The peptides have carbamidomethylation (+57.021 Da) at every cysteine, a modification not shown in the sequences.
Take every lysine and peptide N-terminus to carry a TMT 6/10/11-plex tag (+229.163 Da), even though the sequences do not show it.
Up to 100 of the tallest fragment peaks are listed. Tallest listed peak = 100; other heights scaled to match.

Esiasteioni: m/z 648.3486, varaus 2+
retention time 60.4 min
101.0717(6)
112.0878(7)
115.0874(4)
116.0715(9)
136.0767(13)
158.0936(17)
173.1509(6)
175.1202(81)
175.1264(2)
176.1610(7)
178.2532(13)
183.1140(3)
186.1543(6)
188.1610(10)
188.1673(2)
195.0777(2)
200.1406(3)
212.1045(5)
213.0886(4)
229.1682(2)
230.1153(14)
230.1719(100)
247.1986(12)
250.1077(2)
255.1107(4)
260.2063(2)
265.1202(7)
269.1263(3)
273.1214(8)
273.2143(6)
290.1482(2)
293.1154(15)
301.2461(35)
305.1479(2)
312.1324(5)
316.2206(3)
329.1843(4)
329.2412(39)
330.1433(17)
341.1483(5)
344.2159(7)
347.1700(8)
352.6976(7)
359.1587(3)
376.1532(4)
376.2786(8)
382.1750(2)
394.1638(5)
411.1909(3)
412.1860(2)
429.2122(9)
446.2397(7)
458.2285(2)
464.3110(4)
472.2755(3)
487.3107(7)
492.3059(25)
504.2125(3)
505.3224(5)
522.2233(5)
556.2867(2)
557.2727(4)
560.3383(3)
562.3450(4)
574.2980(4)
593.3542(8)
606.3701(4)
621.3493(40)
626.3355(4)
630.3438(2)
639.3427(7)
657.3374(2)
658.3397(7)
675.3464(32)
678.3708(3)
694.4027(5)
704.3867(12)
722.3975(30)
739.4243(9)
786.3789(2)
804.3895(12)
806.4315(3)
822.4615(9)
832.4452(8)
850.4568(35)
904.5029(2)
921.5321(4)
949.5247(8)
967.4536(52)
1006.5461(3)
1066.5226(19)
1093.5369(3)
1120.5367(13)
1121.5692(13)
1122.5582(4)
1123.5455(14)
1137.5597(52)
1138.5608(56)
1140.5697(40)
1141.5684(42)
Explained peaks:
- 230.1719: tag ion
- 175.1202: y1
- 967.4536: y8
- 621.3493: b3
- 329.2412: b1
- 850.4568: b5
- 301.2461: a1
- 675.3464: y6
- 722.3975: b4
- 492.3059: b2
- 330.1433: y3-NH3
- 158.0936: y1-NH3
- 293.1154: internal YE
- 230.1153: internal TQ
- 1121.5692: b8
- 136.0767: imm. Y
- 804.3895: y7
- 704.3867: b4-H2O
- 822.4615: a5
- 429.2122: y4-NH3
- 347.1700: y3
- 273.1214: y2-NH3
- 949.5247: b6
- 593.3542: a3
- 832.4452: b5-H2O
- 639.3427: p-H2O^2
- 265.1202: internal YE-CO
- 112.0878: imm. R-NH3
- 446.2397: y4
- 101.0717: imm. Q
- 394.1638: internal YET
- 212.1045: internal TQ-H2O
- 522.2233: internal YETQ
- 341.1483: internal ETQ-H2O
- 694.4027: a4
- 574.2980: y5
- 329.1843: internal TQV
- 921.5321: a6
- 557.2727: y5-NH3
- 464.3110: a2
- 376.1532: internal YET-H2O
- 359.1587: internal ETQ
- 1006.5461: b7
- 290.1482: y2
- 786.3789: y7-H2O
- 556.2867: y5-H2O
- 458.2285: internal ETQV
- 657.3374: y6-H2O
Putative peptide: VYETQVGDR
Match probability: 99%
Chemical formula: C53[13C]4H91N14[15N]O19
Share of listed intensity explained: 63%
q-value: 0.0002
Source protein: Phosphoglucosamine mutase (glmM, Q24NW7)
Position in protein: 300-308
Neutral mass: 1294.683 Da

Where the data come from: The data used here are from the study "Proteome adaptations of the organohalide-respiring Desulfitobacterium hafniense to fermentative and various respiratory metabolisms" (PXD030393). Taxon: Desulfitobacterium hafniense DCB-2. Sample details: strain: DCB-2; material: cells; extract: OFF-Gel peptide fraction; fraction: 02. Proteins were cut into peptides with trypsin. The instrument was Orbitrap Fusion Lumos, and the fragmentation method was HCD.